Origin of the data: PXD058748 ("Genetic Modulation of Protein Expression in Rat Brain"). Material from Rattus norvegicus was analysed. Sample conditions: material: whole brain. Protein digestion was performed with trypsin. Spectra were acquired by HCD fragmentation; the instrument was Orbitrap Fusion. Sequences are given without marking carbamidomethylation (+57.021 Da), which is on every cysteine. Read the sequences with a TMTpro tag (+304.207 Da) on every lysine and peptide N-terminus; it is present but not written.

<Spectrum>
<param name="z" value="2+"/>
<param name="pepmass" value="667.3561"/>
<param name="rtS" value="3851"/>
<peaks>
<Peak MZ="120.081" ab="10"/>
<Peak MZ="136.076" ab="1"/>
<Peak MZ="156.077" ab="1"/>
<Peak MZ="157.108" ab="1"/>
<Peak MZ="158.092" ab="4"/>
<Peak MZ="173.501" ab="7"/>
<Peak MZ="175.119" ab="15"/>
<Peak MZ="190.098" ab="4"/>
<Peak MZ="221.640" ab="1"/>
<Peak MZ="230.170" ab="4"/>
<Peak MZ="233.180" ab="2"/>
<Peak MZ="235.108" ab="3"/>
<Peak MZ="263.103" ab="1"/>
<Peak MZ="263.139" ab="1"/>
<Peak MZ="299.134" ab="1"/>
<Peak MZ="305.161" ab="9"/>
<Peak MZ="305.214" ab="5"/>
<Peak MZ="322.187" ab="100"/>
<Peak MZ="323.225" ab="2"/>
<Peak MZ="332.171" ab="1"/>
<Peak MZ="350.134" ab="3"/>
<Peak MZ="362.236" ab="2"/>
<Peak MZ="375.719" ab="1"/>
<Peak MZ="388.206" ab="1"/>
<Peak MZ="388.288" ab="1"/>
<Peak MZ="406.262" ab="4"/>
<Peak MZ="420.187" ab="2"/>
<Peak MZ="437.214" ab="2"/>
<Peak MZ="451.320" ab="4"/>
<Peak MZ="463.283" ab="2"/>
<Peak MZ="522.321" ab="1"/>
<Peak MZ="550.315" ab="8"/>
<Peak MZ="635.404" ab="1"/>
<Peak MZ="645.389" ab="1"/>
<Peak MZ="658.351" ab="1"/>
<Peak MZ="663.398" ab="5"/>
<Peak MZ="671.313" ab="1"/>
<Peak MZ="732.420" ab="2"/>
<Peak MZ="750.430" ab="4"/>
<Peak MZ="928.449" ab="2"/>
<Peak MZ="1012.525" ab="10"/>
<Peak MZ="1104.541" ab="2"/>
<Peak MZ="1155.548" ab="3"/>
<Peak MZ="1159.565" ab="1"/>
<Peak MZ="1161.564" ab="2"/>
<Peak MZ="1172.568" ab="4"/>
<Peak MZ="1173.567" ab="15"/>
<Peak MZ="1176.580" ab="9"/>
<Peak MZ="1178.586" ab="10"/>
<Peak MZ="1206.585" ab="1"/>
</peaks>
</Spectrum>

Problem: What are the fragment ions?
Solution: [(120.081, "immonium F"), (157.108, "y1-H2O"), (158.092, "y1-NH3"), (175.119, "y1"), (235.108, "int(SF)"), (263.103, "int(FD)"), (305.161, "y2-NH3"), (305.214, "intact tag"), (322.187, "y2"), (350.134, "int(SFD)"), (406.262, "b1"), (420.187, "y3-NH3"), (437.214, "y3"), (463.283, "b2"), (522.321, "a3"), (550.315, "b3"), (635.404, "a4"), (645.389, "b4-H2O"), (658.351, "p-H2O²⁺"), (663.398, "b4"), (671.313, "y5"), (732.420, "b5-H2O"), (750.430, "b5"), (928.449, "y8"), (1012.525, "b7")]

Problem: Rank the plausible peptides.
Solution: TGSISFDFR
ID confidence: very strong

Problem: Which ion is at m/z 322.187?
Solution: The annotation at m/z 322.187 is y2, which stands for the last 2 residues (FR), charge 1+.